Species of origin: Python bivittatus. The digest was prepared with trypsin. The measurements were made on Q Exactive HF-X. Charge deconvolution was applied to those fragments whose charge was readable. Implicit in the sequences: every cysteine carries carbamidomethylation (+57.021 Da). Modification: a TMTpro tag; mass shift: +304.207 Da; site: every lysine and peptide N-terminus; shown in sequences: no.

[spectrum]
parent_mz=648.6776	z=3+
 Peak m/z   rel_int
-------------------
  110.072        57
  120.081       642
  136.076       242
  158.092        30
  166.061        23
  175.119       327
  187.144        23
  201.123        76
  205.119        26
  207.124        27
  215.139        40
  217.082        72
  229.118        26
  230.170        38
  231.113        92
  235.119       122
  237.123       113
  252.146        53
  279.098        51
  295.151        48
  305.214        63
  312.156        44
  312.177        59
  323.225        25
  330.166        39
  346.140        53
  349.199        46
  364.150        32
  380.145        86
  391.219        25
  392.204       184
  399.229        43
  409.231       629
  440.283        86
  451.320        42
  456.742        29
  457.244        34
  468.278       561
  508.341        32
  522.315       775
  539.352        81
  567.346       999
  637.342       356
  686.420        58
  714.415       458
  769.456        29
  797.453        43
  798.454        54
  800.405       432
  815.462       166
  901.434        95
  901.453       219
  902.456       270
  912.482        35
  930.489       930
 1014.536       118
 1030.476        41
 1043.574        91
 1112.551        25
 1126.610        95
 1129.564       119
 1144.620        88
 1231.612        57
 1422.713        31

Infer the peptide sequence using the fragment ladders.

The neutral mass of the precursor (m/z 648.6776, 3+) is 1943.011 Da.

y-ion series, C-terminus onward, starting at 19.018 (water plus a proton):
y1 175.119: +156.101 = R
y2 312.177: +137.058 = H
y3 409.231: +97.054 = P
y4 522.315: +113.084 = L/I
y5 637.342: +115.027 = D
y6 800.405: +163.063 = Y
y7 901.453: +101.048 = T
y8 1014.536: +113.083 = L/I
y9 1129.564: +115.028 = D
Going from the last y ion to the whole peptide (MH+): 814.45 = a stretch that the mass alone does not identify

b series, N-terminal end first, starting from the mass of a proton (1.007):
b1 468.278: +467.271 = Y with the terminal +304.21
b2 567.346: +99.068 = V
b3 714.415: +147.069 = F
b4 815.462: +101.047 = T
b5 930.489: +115.027 = D
b6 1043.574: +113.085 = L/I
b7 1144.620: +101.046 = T
b9 1422.713: +278.093 = a gap, perhaps D + Y, or F + M, or M + M(+15.99)

It matches YVFTDLTYDIPHR, which is 1943.011 Da by calculation. Telling L from I takes more than these masses.

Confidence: high, 99%
Peaks accounted for: 110.072 imm(H) | 120.081 imm(F) | 136.076 imm(Y) | 158.092 y1-NH3 | 175.119 y1 | 187.144 internal LT-CO | 201.123 internal DL-CO | 205.119 y3++ | 207.124 internal PH-CO | 215.139 internal LT | 217.082 internal TD | 229.118 internal DL | 235.119 internal PH | 279.098 internal YD | 295.151 y2-NH3 | 305.214 intact tag | 312.156 internal TDL-H2O | 312.177 y2 | 330.166 internal TDL | 346.140 internal FTD-H2O | 364.150 internal FTD | 380.145 internal TYD | 391.219 y3-H2O | 392.204 y3-NH3 | 409.231 y3 | 440.283 a1 | 468.278 b1 | 522.315 y4 | 539.352 a2 | 567.346 b2 | 637.342 y5 | 686.420 a3 | 714.415 b3 | 797.453 b4-H2O | 800.405 y6 | 815.462 b4 | 901.453 y7 | 912.482 b5-H2O | 930.489 b5 | 1014.536 y8 | 1043.574 b6 | 1126.610 b7-H2O | 1129.564 y9 | 1144.620 b7 | 1422.713 b9